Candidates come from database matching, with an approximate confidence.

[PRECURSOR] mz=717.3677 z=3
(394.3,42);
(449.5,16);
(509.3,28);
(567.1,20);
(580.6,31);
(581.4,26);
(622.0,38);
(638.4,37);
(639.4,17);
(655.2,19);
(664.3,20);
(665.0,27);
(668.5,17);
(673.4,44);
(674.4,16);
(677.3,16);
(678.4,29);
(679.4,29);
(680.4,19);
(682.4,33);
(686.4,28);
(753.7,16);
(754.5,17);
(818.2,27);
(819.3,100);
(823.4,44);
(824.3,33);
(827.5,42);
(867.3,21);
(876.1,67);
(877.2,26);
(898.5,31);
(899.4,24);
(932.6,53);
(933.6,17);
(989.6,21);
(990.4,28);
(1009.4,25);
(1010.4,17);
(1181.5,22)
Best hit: NGDLDEVK(+4)DYVAK(+4)GEDVNR(+6)
Conf.: secure, 99%
Matched intensity: 32%
Backbone bonds with an ion: 6 of 18
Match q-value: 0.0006
Source protein: Myotrophin (MTPN, P58546)
Location: 12-30
Species: Homo sapiens
Neutral mass: 2149.081 Da
Fragment assignments:
| m/z | ion |
|---|---|
| 394.3 | y_3 |
| 509.3 | y_4 |
| 638.4 | y_5 or y_11++ |
| 677.3 | y_6-H2O |
| 678.4 | y_6-NH3 |
| 827.5 | y_7 |
| 876.1 | y_15++ |
| 898.5 | y_8 |
| 932.6 | y_16++ |
| 990.4 | b_9 or y_17++ |

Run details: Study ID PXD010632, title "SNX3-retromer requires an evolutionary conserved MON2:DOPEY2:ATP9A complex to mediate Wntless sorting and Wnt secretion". Sample source (organism): Homo sapiens. Recorded for this sample: strain: RPE-1; material: cell lysate; extract: GFP nanotrap immunoprecipitation; silac channels: GFP (light), GFP-SNX3 (medium), GFP-SNX12 (heavy). Peptides were generated by digestion with trypsin. How were the spectra acquired? On LTQ Orbitrap Velos, using CID. Fragment tolerance: 0.5 m/z.